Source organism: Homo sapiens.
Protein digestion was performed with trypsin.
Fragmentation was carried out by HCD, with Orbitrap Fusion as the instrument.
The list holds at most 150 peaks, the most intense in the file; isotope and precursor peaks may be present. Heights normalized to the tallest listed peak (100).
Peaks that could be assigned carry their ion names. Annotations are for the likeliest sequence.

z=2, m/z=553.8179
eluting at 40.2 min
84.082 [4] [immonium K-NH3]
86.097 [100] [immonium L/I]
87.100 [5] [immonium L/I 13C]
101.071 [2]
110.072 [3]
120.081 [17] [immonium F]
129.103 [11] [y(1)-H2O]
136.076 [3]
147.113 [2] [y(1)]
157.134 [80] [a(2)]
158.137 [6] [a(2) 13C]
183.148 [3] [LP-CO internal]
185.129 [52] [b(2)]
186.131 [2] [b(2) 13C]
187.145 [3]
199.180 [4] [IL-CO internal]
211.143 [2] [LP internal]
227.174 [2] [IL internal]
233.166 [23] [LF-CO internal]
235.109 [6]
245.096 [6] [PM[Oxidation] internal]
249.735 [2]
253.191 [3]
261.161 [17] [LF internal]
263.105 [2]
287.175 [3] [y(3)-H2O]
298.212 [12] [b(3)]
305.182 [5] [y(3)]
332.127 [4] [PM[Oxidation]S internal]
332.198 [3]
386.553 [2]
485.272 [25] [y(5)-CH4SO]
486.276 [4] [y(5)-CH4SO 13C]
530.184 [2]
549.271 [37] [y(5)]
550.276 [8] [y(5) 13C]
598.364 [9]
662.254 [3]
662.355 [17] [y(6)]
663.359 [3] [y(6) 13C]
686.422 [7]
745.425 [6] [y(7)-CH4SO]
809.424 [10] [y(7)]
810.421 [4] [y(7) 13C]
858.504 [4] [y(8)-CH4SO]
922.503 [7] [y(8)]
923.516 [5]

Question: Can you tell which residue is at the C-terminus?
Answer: Lysine, K.

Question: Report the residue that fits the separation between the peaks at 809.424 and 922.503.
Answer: A gap of 113.079 fits leucine or isoleucine (L/I), residue mass 113.084.

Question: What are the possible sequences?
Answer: AILFLPM[Oxidation]SAK (0.99)

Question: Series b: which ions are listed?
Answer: b2 and b3.

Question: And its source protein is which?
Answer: Fibroblast growth factor 2 (FGF2, P09038), residues 278 to 287.

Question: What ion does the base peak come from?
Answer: Ion immonium L/I is the peak at m/z 86.097: the immonium ion of leucine or isoleucine.